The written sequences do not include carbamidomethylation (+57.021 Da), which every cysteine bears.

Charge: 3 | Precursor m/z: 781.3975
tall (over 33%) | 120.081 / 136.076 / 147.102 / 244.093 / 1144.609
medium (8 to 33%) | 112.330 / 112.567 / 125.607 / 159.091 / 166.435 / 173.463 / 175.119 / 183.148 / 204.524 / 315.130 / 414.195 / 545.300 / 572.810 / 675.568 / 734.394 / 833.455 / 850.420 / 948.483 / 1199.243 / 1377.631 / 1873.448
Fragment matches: 120.08 immonium F | 159.09 immonium W | 175.12 y1 | 244.09 b2 | 315.13 b3 | 414.20 b4 | 572.81 y10++ | 734.39 y6 | 833.46 y7 | 948.48 y8 | 1144.61 y10
Possible identities:
#1 NEAVLEWDQLPVDVQNGFIR 0.90
Mods: none; Molecular formula: C105H160N28O33; Mass error: +0.2 ppm; Bonds covered: 8 of 19; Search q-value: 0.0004

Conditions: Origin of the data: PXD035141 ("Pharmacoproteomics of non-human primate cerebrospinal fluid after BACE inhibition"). The sample derives from Macaca mulatta. CSF (50 µL) digested with LysC and trypsin by FASP, desalted on C18 STAGE tips. 1 µg peptides on EASY-nLC 1000, 50 cm C18 column, 270 min gradient, Q Exactive, top 10 fragmentation, label-free quantification. Experimental condition: material: cerebrospinal fluid. The digestion used trypsin. Spectra were recorded on Q Exactive using HCD fragmentation.